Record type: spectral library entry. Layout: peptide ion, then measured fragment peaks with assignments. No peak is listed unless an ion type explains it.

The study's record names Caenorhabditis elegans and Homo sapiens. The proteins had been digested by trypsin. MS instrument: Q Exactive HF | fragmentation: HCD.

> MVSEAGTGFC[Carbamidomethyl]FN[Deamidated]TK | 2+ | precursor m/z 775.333
203.121/10000 [a2] 231.115/3979 [b2] 120.081/2898 [Imm-F] 1032.439/2581 [y9] 129.102/2500 [y1-H2O] 147.112/2445 [y1] 288.120/2310 [internal-SEA] 874.374/1741 [y7] 670.286/1510 [y5] 1319.553/1461 [y12]
318.147/1406 [b3] 1103.482/1312 [y10] 130.086/1302 [y1-NH3]
Estimated probability: 0.90